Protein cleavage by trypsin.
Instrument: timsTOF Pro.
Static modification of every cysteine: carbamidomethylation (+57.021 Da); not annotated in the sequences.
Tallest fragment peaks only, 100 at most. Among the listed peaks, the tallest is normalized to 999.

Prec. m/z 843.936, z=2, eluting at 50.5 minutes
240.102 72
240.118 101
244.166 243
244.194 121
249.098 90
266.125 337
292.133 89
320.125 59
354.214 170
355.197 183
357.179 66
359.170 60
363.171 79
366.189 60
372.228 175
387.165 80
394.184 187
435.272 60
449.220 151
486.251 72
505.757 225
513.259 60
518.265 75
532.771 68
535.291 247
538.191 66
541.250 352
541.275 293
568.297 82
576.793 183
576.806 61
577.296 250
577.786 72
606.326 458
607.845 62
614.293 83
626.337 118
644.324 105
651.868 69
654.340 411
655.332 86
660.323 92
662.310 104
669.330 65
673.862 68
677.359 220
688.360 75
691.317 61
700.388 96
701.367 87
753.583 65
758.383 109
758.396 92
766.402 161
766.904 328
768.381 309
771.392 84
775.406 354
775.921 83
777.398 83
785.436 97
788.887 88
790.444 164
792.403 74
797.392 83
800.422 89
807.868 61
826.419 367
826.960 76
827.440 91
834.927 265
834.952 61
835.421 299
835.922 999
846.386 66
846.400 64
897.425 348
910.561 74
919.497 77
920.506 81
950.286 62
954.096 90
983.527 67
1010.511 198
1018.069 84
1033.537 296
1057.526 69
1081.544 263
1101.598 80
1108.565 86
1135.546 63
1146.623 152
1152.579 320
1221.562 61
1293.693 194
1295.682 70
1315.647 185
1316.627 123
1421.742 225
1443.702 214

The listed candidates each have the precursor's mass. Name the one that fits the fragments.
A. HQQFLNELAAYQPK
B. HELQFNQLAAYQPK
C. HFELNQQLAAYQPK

A
Matching b and y ions: 27 for A, 19 for B and 17 for C.

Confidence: high, 99%
Fragment assignments: y2 244.166, y3 372.228, y4 535.291, y5 606.326, y6 677.359, y7 790.444, y8 919.497, y9 1033.537, y10 1146.623, y11 1293.693, y12 1421.742, y13++ 775.406, b2 266.125, b3 394.184, b4 541.250, b5 654.340, b6 768.381, b7 897.425, b7++ 449.220, b8 1010.511, b8++ 505.757, b9 1081.544, b9++ 541.275, b10 1152.579, b10++ 576.793, b11 1315.647, b12 1443.702, y3-H2O 354.214, y3-NH3 355.197, y4-NH3 518.265, y13-H2O++ 766.402, y13-NH3++ 766.904, b2-NH3 249.098, b9-NH3++ 532.771, b10-NH3 1135.546, a3 366.189, a4 513.259, p-H2O++ 834.927, p-NH3++ 835.421, internal LNE 357.179, b10++ isotope 577.296, y8 isotope 920.506